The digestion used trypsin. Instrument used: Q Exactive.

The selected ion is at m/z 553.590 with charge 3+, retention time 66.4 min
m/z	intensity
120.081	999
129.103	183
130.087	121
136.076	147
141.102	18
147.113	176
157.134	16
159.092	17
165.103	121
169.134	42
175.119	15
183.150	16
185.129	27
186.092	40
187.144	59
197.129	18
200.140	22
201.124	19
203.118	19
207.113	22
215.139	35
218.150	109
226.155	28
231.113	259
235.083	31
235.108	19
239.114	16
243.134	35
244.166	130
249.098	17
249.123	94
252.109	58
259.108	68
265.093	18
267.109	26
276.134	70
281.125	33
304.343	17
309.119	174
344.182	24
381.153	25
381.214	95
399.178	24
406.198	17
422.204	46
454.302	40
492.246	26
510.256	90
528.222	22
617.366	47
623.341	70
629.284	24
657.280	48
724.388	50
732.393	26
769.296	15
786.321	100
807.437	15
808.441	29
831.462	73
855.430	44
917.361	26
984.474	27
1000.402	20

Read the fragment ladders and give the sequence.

For the precursor at m/z 553.590 in charge state 3+, the neutral mass is 1657.748 Da.

Take water plus a proton (19.018) as the start and read the y series from the C-terminus:
y1 147.113: +128.095 = K
y2 218.150: +71.037 = A
y3 381.214: +163.064 = Y
y4 510.256: +129.042 = E
y5 623.341: +113.085 = L/I
y6 724.388: +101.047 = T
y7 855.430: +131.042 = M
y8 984.474: +129.044 = E
MH+ minus the last y ion: 674.28 = a gap of unknown composition

Together the steps give [gap 674.28]EMTLEYAK, with each open stretch written as its mass. Read L as L or I.

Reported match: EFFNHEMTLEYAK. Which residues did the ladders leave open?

Gap 674.28 -> EFFNH (674.281)
Total: 1657.745 Da calculated, 1657.748 Da from the precursor.

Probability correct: 99%
Matched peaks: Imm-F at 120.081; y(1)-H2O at 129.103; y(1)-NH3 at 130.087; Imm-Y at 136.076; y(1) at 147.113; TL-CO internal at 187.144; TL-H2O internal at 197.129; y(2)-H2O at 200.140; y(2)-NH3 at 201.124; YA-CO internal at 207.113; TL internal at 215.139; y(2) at 218.150; YA internal at 235.108; HE-CO internal at 239.114; LE internal at 243.134; HE-H2O internal at 249.098; a(2) at 249.123; NH internal at 252.109; b(2)-H2O at 259.108; HE internal at 267.109; TLE internal at 344.182; NHE internal at 381.153; y(3) at 381.214; FNH internal at 399.178; LEY internal at 406.198; y(4)-H2O at 492.246; y(4) at 510.256; FNHE internal at 528.222; y(5) at 623.341; b(5)-H2O at 657.280; y(6) at 724.388; b(6)-H2O at 786.321; y(7) at 855.430; b(7)-H2O at 917.361; y(8) at 984.474